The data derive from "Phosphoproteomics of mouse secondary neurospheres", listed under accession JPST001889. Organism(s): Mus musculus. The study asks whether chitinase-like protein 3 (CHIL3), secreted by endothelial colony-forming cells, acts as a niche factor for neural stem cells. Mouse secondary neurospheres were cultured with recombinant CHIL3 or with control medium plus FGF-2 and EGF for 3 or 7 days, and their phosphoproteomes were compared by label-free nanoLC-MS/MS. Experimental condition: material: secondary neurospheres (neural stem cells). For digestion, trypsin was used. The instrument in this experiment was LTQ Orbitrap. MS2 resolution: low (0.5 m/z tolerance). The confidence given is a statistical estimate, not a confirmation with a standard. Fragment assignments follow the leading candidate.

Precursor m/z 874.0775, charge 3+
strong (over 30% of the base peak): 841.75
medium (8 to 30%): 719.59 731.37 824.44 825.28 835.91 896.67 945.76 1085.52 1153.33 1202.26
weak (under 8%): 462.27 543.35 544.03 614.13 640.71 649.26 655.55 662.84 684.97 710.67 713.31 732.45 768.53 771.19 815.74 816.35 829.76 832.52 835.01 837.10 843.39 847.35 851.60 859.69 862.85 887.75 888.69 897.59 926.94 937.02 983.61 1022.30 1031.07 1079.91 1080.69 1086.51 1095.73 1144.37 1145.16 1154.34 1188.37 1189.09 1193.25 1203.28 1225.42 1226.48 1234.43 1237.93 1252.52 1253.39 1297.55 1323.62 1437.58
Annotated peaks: 462.27 = y4; 731.37 = y7 +PGD; 1085.52 = y10 +PEQ; 543.35 = y10++; 1252.52 = y11 +S(+79.97); 655.55 = b6; 983.61 = b9 +LTN; 614.13 = b11++ +EN; 684.97 = b13++ +AA; 945.76 = b17++; 1202.26 = b22++; 851.60 = b8-H2O; 719.59 = b14-H3PO4++; 832.52 = b16-H3PO4++; 896.67 = b17-H3PO4++; 1153.33 = b22-H3PO4++; 1193.25 = b22-H2O++; 841.75 = p-H3PO4+++; 732.45 = y7 isotope; 1086.51 = y10 isotope; 1253.39 = y11 isotope
Call: KKEGVILTNENAAS(+79.97)PEQPGDEDAK
Est. probability: 0.99
PTMs: phosphorylation on S14 | Share of listed intensity explained: 64% | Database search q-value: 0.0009 | From protein: RNA cytosine C(5)-methyltransferase NSUN2 (Nsun2, Q1HFZ0) | Observed mass: 2619.211 Da | Order not fixed by the main ion series: K1-I6, L7-N9, E10-N11, P15-Q17, P18-D20, E21-D22, A23-K24